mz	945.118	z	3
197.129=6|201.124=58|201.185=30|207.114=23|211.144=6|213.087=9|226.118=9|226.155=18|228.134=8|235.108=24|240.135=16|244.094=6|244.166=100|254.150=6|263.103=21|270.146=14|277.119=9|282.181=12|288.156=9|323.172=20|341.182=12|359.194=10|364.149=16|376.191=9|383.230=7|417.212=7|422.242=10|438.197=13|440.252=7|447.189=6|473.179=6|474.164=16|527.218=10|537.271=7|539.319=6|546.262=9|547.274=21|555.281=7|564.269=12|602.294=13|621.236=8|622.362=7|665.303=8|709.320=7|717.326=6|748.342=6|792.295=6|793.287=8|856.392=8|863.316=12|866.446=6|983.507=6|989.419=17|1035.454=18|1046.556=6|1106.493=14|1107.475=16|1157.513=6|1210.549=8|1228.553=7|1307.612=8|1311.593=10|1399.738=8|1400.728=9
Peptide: TVSFEYFDPAATVVTVAGDFNGWDPK
Posterior probability: 0.90
Modifications: none
Chemical formula: C132H185N29O41
Theoretical neutral mass: 2832.3283 Da
Matched intensity: 63%
Bonds covered: 11 of 25
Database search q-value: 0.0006
Fragment ions:
197.129=6 = ?|201.124=58 = b2|201.185=30 = ?|207.114=23 = internal-SF-28|211.144=6 = ?|213.087=9 = internal-DP|226.118=9 = ?|226.155=18 = y2-18|228.134=8 = internal-VAG|235.108=24 = internal-SF|240.135=16 = internal-PAA|244.094=6 = internal-AGD|244.166=100 = y2|254.150=6 = ?|263.103=21 = internal-FD|270.146=14 = b3-18|277.119=9 = internal-FE|282.181=12 = ?|288.156=9 = b3|323.172=20 = ?|341.182=12 = y3-18|359.194=10 = y3|364.149=16 = internal-SFE|376.191=9 = ?|383.230=7 = ?|417.212=7 = b4-18|422.242=10 = ?|438.197=13 = ?|440.252=7 = internal-PAATV|447.189=6 = ?|473.179=6 = internal-NGWD|474.164=16 = ?|527.218=10 = internal-SFEY|537.271=7 = ?|539.319=6 = internal-PAATVV|546.262=9 = b5-18|547.274=21 = ?|555.281=7 = ?|564.269=12 = b5|602.294=13 = y5|621.236=8 = ?|622.362=7 = ?|665.303=8 = ?|709.320=7 = b6-18|717.326=6 = ?|748.342=6 = ?|792.295=6 = ?|793.287=8 = ?|856.392=8 = b7-18|863.316=12 = ?|866.446=6 = ?|983.507=6 = ?|989.419=17 = b8|1035.454=18 = y9|1046.556=6 = ?|1106.493=14 = y10|1107.475=16 = ?|1157.513=6 = b10|1210.549=8 = b11-18|1228.553=7 = b11|1307.612=8 = ?|1311.593=10 = b12-18|1399.738=8 = ?|1400.728=9 = ?

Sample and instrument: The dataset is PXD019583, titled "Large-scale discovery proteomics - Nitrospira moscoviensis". Sample organism: Nitrospira moscoviensis. Sample conditions: strain: M-1; genome: NZ_CP011801.1; material: cells; medium: NOB mineral salts medium with nitrite; setting: membrane bioreactor, steady state; extract: membrane protein fraction (DDM solubilised). Protease: trypsin. The mass spectrometer was Q Exactive.